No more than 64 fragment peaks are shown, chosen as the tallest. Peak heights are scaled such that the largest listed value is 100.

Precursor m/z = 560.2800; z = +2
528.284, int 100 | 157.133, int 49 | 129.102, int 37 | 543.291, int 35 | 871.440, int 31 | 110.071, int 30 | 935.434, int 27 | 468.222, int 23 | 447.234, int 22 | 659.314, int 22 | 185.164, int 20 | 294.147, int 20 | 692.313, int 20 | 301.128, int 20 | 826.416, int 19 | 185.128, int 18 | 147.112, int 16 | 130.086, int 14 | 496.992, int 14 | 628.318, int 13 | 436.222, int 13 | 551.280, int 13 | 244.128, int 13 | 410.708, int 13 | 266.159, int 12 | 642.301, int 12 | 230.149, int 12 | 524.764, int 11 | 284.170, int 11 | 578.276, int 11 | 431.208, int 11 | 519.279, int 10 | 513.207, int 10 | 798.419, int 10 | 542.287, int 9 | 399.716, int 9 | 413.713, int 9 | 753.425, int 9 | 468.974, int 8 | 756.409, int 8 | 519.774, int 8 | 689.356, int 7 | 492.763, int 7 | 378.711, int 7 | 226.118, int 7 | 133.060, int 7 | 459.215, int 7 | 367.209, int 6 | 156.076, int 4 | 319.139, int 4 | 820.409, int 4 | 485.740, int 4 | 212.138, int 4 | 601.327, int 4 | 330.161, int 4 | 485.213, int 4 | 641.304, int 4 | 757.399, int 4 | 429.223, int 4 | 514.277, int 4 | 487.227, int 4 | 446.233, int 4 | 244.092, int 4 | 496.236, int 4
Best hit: ALDKNFHM[Oxidation]K (99%)
Modifications: oxidation on M8 | Monoisotopic mass: 1118.5543 Da | Share of listed intensity explained: 66% | Bonds covered: 8 of 8 | Source protein: Zyxin (ZYX, Q15942) | Protein positions: 525-533 | Precursor neutral mass: 1118.545 Da
What each peak is: 147.112 y1, 294.147 y2, 431.208 y3, 578.276 y4, 692.313 y5, 820.409 y6, 410.708 y6++, 935.434 y7, 468.222 y7++, 524.764 y8++, 185.128 b2, 542.287 b5, 689.356 b6, 826.416 b7, 413.713 b7++, 487.227 b8++, 129.102 y1-H2O, 130.086 y1-NH3, 230.149 y2-CH4SO, 367.209 y3-CH4SO, 514.277 y4-CH4SO, 628.318 y5-CH4SO, 756.409 y6-CH4SO, 378.711 y6-CH4SO++, 871.440 y7-CH4SO, 436.222 y7-CH4SO++, 459.215 y7-H2O++, 492.763 y8-CH4SO++, 157.133 a2, 798.419 a7, 528.284 p-CH4SO++, 551.280 p-H2O++, 110.071 H immonium

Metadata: The sample was taken from Homo sapiens. Precursors were fragmented using HCD.